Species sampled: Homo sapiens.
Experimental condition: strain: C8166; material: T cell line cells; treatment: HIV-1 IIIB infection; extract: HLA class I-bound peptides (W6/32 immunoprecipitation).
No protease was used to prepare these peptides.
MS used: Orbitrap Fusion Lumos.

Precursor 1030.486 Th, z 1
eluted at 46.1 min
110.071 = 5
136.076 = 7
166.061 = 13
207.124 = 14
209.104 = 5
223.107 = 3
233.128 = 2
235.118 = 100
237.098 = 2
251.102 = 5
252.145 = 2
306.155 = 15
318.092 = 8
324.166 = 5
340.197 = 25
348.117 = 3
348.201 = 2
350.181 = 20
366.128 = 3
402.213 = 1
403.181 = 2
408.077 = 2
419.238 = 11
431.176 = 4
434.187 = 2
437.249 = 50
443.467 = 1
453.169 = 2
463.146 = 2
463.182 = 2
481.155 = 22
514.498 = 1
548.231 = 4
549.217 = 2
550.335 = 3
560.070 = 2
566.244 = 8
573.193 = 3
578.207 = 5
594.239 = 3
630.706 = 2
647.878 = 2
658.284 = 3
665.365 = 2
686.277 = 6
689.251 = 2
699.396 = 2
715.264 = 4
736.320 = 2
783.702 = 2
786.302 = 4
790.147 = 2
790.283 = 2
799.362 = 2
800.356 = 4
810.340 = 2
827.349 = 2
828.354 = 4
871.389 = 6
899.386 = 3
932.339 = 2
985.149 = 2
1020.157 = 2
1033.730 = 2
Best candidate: YSDDIPHAL - very high, 99%
Mods: none; Calculated monoisotopic mass: 1029.4767 Da; Cleavages seen: 7 of 8; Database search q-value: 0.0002; From protein: Eukaryotic translation initiation factor 3 subunit E (EIF3E, P60228); Protein's organism: Homo sapiens; Neutral mass: 1029.479 Da
Peak identities:
110.071 → imm(H)
136.076 → imm(Y)
223.107 → a(2)
251.102 → b(2)
306.155 → internal-PHA
318.092 → internal-SDD
340.197 → y(3)
348.201 → internal-IPH
366.128 → b(3)
419.238 → y(4)-H2O
431.176 → internal-SDDI
437.249 → y(4)
463.146 → b(4)-H2O
481.155 → b(4)
550.335 → y(5)
566.244 → a(5)
594.239 → b(5)
665.365 → y(6)
800.356 → a(7)
810.340 → b(7)-H2O
828.354 → b(7)
871.389 → a(8)
899.386 → b(8)